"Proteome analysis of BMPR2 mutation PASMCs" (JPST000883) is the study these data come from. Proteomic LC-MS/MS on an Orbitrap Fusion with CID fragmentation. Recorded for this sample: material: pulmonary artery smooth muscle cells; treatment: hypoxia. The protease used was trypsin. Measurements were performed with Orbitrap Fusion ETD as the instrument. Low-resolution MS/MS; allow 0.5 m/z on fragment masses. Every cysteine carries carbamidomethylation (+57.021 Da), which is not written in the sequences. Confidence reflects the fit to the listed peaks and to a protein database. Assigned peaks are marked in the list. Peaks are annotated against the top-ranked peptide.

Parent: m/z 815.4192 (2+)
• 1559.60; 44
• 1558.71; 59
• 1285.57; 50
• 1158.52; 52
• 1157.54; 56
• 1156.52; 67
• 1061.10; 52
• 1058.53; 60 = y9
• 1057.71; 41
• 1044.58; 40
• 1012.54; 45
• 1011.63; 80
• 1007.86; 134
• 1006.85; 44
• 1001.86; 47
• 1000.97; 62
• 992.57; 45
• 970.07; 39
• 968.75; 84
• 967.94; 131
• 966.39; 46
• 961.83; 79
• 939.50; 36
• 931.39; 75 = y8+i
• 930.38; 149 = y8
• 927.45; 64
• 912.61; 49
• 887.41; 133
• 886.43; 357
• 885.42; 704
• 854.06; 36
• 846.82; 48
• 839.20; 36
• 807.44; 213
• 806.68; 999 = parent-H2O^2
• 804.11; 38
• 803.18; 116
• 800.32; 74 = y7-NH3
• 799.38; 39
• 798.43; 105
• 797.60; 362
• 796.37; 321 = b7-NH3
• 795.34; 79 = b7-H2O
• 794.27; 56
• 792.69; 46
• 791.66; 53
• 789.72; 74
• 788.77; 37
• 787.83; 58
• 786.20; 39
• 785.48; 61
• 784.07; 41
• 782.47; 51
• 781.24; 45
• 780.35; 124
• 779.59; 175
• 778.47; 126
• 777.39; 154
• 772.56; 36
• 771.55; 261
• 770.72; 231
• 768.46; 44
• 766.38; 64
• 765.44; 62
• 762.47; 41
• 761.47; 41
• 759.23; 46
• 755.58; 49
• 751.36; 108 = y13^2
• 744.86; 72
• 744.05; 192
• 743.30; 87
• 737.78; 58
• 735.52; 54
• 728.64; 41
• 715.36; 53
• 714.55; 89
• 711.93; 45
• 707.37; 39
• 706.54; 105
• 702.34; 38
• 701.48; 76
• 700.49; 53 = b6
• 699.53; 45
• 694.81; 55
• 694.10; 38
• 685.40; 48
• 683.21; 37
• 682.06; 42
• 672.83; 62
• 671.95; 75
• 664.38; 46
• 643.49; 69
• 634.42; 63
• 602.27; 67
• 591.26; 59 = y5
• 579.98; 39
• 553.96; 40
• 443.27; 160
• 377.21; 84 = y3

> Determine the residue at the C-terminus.
R, that is, arginine.

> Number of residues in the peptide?
It has 14 residues.

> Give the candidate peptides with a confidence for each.
QLESNKIPEVDMAR
How sure: confident, 99%

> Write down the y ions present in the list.
y3, y5, y8, y9 and y13.

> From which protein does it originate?
Prosaposin (Psap, Q61207), residues 152 to 165.

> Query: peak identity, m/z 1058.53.
It is y9 at m/z 1058.53: the last 9 residues (KIPEVDMAR), charge 1+.

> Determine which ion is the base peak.
m/z 806.68 is assigned as parent-H2O^2, that is, the whole peptide after loss of water.